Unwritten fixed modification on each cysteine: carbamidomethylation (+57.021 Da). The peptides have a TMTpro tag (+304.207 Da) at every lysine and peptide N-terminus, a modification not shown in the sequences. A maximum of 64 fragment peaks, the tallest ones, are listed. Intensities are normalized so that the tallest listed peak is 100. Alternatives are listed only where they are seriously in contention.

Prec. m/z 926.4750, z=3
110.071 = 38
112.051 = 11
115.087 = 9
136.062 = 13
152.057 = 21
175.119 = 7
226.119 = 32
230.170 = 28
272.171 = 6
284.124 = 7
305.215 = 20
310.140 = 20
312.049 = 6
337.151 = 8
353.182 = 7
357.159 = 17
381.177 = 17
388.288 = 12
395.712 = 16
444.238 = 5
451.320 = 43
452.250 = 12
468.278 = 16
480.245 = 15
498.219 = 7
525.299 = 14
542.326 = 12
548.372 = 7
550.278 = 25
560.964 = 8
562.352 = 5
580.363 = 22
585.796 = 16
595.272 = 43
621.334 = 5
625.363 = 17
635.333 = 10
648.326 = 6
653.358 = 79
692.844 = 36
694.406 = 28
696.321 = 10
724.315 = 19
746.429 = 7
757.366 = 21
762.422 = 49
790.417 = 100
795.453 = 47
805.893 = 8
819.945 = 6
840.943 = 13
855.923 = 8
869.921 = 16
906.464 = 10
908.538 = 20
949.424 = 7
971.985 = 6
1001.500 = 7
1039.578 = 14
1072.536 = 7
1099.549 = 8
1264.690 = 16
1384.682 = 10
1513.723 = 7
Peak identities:
H immonium	110.071
int PQ	226.119
int PDA	284.124
tag ion	305.215
int PPD	310.140
int PQM	357.159
int PPDA	381.177
b(4) 2+	395.712
b(5) 2+	444.238
y(1)	451.320
b(1)	468.278
int PPDAV	480.245
int PDAVD	498.219
b(2)	525.299
b(7) 2+	550.278
y(2)-H2O	562.352
y(2)	580.363
b(8) 2+	585.796
int PPDAVD	595.272
a(3)	625.363
b(9) 2+	635.333
b(3)	653.358
b(10) 2+	692.844
y(3)	694.406
b(11) 2+	757.366
a(4)	762.422
b(4)	790.417
y(4)	795.453
b(12) 2+	805.893
b(13) 2+	869.921
y(5)	908.538
y(6)	1039.578
b(7)	1099.549
y(8)	1264.690
b(10)	1384.682
b(11)	1513.723
Matches:
1. YGQHPPDAVDEPQMLTNEK: firm
Modifications: only the fixed ones; Theoretical neutral mass: 2776.3987 Da; Precursor error: +1.6 ppm; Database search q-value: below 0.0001

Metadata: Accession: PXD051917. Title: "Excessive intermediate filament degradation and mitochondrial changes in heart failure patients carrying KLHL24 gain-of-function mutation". The specimen is from Homo sapiens. The proteins had been digested by trypsin. MS/MS on Orbitrap Exploris 480, fragmentation by HCD.